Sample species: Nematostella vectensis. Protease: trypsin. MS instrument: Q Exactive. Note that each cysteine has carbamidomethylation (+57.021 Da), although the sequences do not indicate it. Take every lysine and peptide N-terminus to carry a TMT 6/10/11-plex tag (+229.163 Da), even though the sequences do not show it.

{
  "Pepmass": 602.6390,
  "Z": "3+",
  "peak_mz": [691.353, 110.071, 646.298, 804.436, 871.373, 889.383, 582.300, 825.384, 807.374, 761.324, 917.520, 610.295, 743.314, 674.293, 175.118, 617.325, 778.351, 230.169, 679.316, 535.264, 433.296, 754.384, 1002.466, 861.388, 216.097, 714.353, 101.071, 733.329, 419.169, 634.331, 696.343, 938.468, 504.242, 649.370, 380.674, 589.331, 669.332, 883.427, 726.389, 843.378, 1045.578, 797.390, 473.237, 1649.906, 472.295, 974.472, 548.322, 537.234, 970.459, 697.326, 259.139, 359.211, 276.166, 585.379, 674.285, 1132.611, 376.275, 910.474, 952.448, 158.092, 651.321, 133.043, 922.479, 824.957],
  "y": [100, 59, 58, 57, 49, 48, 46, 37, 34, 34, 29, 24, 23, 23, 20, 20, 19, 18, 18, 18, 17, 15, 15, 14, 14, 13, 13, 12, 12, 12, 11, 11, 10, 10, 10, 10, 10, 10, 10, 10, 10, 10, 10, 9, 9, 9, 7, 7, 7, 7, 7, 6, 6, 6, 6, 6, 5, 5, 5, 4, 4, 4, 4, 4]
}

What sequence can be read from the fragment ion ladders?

Precursor m/z 602.6390 at 3+ works out to 1804.895 Da neutral mass.

Starting from water plus a proton (19.018), the y series reads from the C-terminus:
y1 175.118: +156.100 = R
y2 276.166: +101.048 = T
y4 535.264: +259.098 = perhaps C(+57.02) + V, or M + Q (order unknown)
y5 634.331: +99.067 = V
y6 691.353: +57.022 = G
y7 804.436: +113.083 = L/I
y8 917.520: +113.084 = L/I
y9 1045.578: +128.058 = Q
y10 1132.611: +87.033 = S
From the last y ion up to MH+: 673.29 = a gap of unknown composition

b-ion series, N-terminus onward, starting at 1.007 (a proton):
b2 537.234: +536.227 = perhaps C(+57.02) + M(+15.99), after taking off the terminal +229.16 (order unknown)
b3 674.293: +137.059 = H
b4 761.324: +87.031 = S
b5 889.383: +128.059 = Q
b6 1002.466: +113.083 = L/I

Together the steps give [536.227 Da]HSQLLGV[259.098 Da]TR, with each open stretch written as its mass. L stands for leucine or isoleucine, which have the same mass.

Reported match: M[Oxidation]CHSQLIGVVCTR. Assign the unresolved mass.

[TMT6plex]-M[Oxidation]C[Carbamidomethyl] accounts for the 536.227 gap (calc. 536.229).
VC[Carbamidomethyl] accounts for the 259.098 gap (calc. 259.099).
The peptide's calculated mass is 1804.895 Da.

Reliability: 99%
Ions assigned: {"101.071": "imm(Q)", "110.071": "imm(H)", "133.043": "imm(C(cam))", "158.092": "y1-NH3", "175.118": "y1", "216.097": "SQ internal", "230.169": "cleaved tag", "259.139": "y2-NH3", "276.166": "y2", "419.169": "y3-NH3", "473.237": "b2-CH4SO", "535.264": "y4", "537.234": "b2", "610.295": "b3-CH4SO", "634.331": "y5", "646.298": "a3", "674.293": "b3", "691.353": "y6", "697.326": "b4-CH4SO", "733.329": "a4", "743.314": "b4-H2O", "761.324": "b4", "804.436": "y7", "825.384": "b5-CH4SO", "861.388": "a5", "871.373": "b5-H2O", "889.383": "b5", "917.520": "y8", "938.468": "b6-CH4SO", "974.472": "a6", "1002.466": "b6", "1045.578": "y9", "1132.611": "y10"}